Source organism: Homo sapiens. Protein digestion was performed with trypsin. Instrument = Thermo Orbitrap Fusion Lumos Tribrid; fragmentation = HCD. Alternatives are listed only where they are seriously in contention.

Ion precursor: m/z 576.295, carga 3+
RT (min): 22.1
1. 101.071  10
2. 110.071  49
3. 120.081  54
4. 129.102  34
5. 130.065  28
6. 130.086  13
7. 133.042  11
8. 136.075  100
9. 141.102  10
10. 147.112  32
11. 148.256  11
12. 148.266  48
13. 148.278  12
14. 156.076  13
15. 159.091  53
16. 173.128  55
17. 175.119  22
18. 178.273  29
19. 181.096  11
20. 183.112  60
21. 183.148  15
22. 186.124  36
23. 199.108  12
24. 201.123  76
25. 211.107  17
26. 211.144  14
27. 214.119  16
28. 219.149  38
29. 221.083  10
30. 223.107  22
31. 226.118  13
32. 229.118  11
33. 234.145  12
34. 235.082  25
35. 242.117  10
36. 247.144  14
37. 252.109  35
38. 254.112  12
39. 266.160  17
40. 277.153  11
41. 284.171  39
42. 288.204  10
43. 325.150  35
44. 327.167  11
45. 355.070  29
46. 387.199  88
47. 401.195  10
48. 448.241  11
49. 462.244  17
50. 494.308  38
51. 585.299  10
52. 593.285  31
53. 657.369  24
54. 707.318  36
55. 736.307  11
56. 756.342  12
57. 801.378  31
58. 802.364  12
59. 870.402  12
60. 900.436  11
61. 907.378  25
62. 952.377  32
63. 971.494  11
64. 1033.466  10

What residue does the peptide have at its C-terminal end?
Lysine, i.e. K.

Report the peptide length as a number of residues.
Peptide length = 14 residues.

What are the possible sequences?
NHPLMYNSIYPIHK (prob. 99%)

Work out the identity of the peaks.
147.112  y1+
284.171  y2+
494.308  y4+
657.369  y5+
252.109  b2+
462.244  b4+
593.285  b5+
756.342  b6+
129.102  y1-H2O+
130.086  y1-NH3+
266.160  y2-H2O+
235.082  b2-NH3+
110.071  immonium H
136.075  immonium Y

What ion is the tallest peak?
The identity of the m/z 136.075 peak is immonium Y: the immonium ion of tyrosine.

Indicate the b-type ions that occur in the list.
b2, b4, b5 and b6.